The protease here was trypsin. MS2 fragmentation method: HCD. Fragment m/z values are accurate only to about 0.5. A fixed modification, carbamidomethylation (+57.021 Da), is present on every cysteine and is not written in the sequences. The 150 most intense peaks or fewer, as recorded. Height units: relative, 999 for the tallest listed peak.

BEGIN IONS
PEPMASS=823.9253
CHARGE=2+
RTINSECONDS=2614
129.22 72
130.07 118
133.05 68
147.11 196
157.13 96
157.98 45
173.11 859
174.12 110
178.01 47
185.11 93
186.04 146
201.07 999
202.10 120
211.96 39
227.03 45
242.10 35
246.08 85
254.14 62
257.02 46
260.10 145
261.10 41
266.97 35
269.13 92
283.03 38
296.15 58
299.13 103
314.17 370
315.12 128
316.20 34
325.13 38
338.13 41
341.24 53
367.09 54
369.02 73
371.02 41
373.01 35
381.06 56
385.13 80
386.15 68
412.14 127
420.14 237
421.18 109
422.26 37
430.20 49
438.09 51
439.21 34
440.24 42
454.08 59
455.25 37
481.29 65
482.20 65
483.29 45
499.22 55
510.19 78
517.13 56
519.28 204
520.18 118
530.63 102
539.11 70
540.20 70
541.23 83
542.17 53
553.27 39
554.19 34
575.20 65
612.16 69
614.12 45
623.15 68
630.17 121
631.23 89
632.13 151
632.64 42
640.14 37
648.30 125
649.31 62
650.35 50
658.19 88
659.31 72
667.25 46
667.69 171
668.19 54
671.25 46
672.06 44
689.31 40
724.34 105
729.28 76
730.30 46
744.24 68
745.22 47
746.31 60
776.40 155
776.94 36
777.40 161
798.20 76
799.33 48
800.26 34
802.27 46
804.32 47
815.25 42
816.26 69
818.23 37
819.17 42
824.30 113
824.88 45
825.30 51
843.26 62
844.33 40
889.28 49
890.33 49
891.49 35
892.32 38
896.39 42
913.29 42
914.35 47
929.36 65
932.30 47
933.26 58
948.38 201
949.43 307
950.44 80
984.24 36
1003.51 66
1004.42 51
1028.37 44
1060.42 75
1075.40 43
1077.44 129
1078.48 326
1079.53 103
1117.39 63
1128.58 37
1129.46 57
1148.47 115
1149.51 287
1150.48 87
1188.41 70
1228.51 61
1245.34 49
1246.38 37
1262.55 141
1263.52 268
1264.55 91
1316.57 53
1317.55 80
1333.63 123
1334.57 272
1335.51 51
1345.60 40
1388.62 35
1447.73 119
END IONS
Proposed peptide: SLLANAEGDKEVCIK
Probability correct: 99%
Mods: only the fixed ones | Elemental formula: C69H119N19O25S | Calculated monoisotopic mass: 1645.8345 Da | Bonds covered: 12 of 14 | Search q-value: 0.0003 | Neutral mass: 1645.836 Da
Ion assignments: 147.11 -> y1+, 260.10 -> y2+, 420.14 -> y3+, 519.28 -> y4+, 648.30 -> y5+, 776.40 -> y6+, 948.38 -> y8+, 1077.44 -> y9+, 1148.47 -> y10+, 1262.55 -> y11+, 1333.63 -> y12+, 724.34 -> y13++, 201.07 -> b2+, 314.17 -> b3+, 385.13 -> b4+, 499.22 -> b5+, 1128.58 -> b11+, 130.07 -> y1-NH3+, 242.10 -> y2-H2O+, 1060.42 -> y9-NH3+, 1316.57 -> y12-NH3+, 296.15 -> b3-H2O+, 481.29 -> b5-H2O+, 553.27 -> b6-NH3+, 173.11 -> a2+, 649.31 -> y5+ M+1